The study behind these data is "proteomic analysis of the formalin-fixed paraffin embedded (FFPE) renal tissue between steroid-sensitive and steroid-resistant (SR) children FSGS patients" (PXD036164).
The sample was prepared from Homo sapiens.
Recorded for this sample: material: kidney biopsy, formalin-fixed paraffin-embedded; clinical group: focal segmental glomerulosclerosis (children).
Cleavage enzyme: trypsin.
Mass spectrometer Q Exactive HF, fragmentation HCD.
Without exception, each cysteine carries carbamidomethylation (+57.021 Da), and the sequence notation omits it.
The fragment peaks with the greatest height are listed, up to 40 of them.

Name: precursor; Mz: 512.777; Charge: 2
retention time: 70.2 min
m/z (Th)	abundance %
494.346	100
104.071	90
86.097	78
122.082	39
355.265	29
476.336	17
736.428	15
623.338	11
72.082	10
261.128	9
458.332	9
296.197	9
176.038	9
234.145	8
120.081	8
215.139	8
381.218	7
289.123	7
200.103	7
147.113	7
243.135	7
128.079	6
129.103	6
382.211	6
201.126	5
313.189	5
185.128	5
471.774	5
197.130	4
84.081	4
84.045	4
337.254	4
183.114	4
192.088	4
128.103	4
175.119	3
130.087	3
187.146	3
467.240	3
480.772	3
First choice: (fo)-M(ox)ILELFSK, probability 0.90
Formula: C47H77N9O14S
Theoretical neutral mass: 1023.5311 Da
Bonds covered: 6 of 7
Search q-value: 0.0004
Protein match: Glutathione S-transferase omega-1 (GSTO1, P78417)
Position in protein: 115-122
Taxon: Homo sapiens
Measured neutral mass: 1023.539 Da
Order not fixed by the main ion series: E4-L5
Peak assignments:
- imm E-18, 84.045
- imm K-17, 84.081
- imm L/I, 86.097
- imm F, 120.081
- y1-18, 129.103
- y1-17, 130.087
- y1, 147.113
- b1, 176.038
- y2, 234.145
- a2, 261.128
- b2, 289.123
- y3, 381.218
- p-64^2, 480.772
- y5, 623.338
- y6, 736.428